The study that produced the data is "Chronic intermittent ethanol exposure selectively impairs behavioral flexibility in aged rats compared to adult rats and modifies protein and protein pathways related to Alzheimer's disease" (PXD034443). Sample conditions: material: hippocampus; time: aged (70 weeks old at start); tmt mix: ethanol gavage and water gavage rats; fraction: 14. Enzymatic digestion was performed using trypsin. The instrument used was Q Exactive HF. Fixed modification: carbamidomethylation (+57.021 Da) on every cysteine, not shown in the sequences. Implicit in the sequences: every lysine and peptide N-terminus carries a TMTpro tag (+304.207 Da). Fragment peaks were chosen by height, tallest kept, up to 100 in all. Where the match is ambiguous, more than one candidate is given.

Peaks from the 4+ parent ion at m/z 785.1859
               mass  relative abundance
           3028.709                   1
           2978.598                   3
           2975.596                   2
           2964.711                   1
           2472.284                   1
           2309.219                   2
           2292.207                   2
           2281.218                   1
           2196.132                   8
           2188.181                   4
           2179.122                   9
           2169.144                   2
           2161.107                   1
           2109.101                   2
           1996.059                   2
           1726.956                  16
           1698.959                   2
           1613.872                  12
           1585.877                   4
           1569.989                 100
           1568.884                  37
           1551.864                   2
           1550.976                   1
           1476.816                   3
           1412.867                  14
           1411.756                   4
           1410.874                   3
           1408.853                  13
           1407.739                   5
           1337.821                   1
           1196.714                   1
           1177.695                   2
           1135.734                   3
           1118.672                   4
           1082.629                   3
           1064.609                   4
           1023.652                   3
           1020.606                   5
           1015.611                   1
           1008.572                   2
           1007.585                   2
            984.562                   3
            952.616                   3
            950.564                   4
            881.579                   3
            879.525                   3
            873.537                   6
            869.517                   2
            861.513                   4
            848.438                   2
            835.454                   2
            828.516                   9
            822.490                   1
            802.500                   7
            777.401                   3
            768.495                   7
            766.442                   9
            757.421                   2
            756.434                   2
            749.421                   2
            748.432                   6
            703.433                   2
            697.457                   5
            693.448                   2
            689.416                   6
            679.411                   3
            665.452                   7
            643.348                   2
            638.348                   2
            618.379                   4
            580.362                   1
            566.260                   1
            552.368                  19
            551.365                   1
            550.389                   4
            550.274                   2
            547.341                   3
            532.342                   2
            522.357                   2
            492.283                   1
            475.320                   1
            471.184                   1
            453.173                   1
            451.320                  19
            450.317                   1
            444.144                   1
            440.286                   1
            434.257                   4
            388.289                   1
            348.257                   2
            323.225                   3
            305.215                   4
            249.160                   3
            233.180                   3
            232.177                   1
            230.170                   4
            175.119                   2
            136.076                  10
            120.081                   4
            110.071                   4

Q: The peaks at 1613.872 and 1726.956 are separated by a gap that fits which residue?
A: The spacing of 113.084 matches leucine or isoleucine (L/I), whose residue mass is 113.084.

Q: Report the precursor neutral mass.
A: Neutral mass = 4 × (m/z − 1.00728) = 3136.714 Da.

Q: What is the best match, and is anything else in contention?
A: GLGFSIAGGIGNQHIPGDNSIYITK
Reliability: very high
Runners-up: n/a

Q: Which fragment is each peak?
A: 110.071: immonium H | 120.081: immonium F | 136.076: immonium Y | 305.215: cleaved tag | 451.320: y1 | 471.184: PGDNS internal | 475.320: b2 | 532.342: b3 | 552.368: y2 | 665.452: y3 | 679.411: b4 | 748.432: b5-H2O | 766.442: b5 | 828.516: y4 | 861.513: b6-H2O | 879.525: b6 | 950.564: b7 | 1007.585: b8 | 1064.609: b9 | 1177.695: b10 | 1476.816: b13 | 1585.877: a14 | 1613.872: b14 | 1698.959: a15 | 1726.956: b15 | 1996.059: b18 | 2179.122: b20-H2O | 2188.181: y18 | 2292.207: b21-H2O

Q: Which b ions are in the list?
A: b2, b3, b4, b5, b6, b7, b8, b9, b10, b13, b14, b15 and b18.